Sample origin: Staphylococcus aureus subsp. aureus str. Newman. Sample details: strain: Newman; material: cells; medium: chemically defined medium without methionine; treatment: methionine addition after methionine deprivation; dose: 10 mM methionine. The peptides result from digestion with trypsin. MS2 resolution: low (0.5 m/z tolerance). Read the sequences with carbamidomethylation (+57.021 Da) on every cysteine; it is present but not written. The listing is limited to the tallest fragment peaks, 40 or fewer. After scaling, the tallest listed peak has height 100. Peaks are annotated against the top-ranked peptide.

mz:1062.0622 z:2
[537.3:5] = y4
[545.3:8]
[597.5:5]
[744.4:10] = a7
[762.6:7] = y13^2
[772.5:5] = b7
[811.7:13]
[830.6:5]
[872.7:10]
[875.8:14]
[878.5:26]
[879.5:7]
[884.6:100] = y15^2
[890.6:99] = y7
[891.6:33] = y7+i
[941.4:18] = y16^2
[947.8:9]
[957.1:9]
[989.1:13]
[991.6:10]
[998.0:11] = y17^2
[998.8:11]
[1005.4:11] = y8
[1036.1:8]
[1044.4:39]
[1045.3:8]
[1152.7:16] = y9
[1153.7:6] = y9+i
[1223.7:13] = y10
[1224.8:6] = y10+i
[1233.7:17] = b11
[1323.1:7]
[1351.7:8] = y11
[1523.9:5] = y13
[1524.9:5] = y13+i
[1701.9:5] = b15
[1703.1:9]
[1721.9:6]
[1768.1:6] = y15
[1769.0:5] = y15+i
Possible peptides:
1) EILPFTAQAFDPKKDQFK (near certain)
Calculated mass: 2122.1099 Da
Matched intensity: 64%
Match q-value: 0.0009
Protein match: Alkyl hydroperoxide reductase C (ahpC, P0A0B5)
Species: Staphylococcus aureus
Neutral mass: 2122.110 Da